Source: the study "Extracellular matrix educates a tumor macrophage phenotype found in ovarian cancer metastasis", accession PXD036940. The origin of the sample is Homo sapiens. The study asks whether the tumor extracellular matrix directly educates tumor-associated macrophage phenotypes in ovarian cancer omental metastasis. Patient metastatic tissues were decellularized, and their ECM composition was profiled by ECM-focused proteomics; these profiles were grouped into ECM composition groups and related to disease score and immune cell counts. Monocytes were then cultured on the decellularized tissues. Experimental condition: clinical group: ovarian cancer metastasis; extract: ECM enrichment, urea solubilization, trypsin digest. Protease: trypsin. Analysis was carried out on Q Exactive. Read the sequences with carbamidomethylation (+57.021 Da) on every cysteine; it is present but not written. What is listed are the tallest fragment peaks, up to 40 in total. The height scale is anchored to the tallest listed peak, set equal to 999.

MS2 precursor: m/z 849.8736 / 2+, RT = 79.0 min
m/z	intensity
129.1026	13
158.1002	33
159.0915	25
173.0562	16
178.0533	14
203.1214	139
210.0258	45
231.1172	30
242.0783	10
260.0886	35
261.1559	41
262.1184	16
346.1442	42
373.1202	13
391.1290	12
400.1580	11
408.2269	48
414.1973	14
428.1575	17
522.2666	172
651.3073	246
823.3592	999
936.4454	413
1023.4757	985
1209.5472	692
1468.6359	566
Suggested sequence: MVDGSWSIGDENFNK - 99%
Modifications: none | Calculated monoisotopic mass: 1697.7355 Da | Precursor error: -1.7 ppm | Share of listed intensity explained: 97% | Bond coverage: 10 of 14 | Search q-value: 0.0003 | Residues whose order the peaks leave open: M1-V2, G4-S5, G9-D10, N14-K15
Annotation:
261.16,y2 +NK
408.23,y3 +F
522.27,y4 +N
651.31,y5 +E
823.36,y7 +GD
936.45,y8 +I
1023.48,y9 +S
1209.55,y10 +W
1468.64,y13 +DGS
231.12,b2 +MV
346.14,b3 +D
129.10,y1-H2O
203.12,a2
173.06,internal DG
242.08,internal DGS-H2O
260.09,internal DGS
262.12,internal NF
159.09,W immonium